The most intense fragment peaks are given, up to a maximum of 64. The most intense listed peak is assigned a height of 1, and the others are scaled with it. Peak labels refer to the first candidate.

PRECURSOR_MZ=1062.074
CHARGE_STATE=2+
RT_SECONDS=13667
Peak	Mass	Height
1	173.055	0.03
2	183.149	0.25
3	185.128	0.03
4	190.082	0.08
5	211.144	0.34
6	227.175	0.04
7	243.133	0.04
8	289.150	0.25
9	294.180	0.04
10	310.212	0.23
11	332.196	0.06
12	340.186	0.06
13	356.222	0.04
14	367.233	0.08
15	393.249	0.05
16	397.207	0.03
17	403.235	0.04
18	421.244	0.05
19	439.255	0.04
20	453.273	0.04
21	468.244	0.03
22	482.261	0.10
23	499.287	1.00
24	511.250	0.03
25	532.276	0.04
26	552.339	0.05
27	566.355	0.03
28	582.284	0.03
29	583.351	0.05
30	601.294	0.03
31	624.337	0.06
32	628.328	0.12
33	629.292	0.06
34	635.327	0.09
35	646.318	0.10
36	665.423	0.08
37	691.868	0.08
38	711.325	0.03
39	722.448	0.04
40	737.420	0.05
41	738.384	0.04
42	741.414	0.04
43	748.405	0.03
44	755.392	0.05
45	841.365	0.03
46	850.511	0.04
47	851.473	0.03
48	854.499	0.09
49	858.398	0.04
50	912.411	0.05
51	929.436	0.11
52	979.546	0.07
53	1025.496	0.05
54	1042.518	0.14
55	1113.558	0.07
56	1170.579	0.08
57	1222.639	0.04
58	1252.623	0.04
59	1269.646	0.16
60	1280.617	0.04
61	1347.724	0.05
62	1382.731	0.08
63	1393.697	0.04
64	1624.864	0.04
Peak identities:
y(2)-NH3+: 173.055
int(PI-CO): 183.149
b(2)+: 185.128
y(2)+: 190.082
int(PI): 211.144
int(IL): 227.175
int(LE): 243.133
y(3)+: 289.150
int(PIV): 310.212
b(3)+: 332.196
int(LEP): 340.186
int(PIVG): 367.233
int(PDAI): 397.207
b(4)+: 403.235
int(EPIV): 439.255
int(ILEP): 453.273
int(PDAIA): 468.244
y(5)-NH3+: 482.261
y(5)+: 499.287
b(5)+: 532.276
y(6)+: 628.328
b(6)-NH3+: 629.292
b(6)+: 646.318
y(7)+: 741.414
b(8)-NH3+: 841.365
y(8)+: 854.499
b(8)+: 858.398
b(9)-NH3+: 912.411
b(9)+: 929.436
b(10)-NH3+: 1025.496
b(10)+: 1042.518
b(11)+: 1113.558
b(12)+: 1170.579
b(13)-NH3+: 1252.623
b(13)+: 1269.646
b(14)+: 1382.731
b(16)+: 1624.864
Sequence: ALFAENPDAIAGVILEPIVGN, secure, 99%
PTMs: none
Elemental formula: C97H155N23O30
Cleavages seen: 16 of 20
Observed mass: 2122.133 Da
Specificity: one end was not made by the enzyme
Order taken from the database: A1-L2, P7-D8, P17-I18, G20-N21

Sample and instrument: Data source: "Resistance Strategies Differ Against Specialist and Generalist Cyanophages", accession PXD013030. Conditions of this sample: organism: Synechococcus; treatment: cyanophage infection. The digesting enzyme was trypsin. Instrument: Q Exactive (fragmentation by HCD).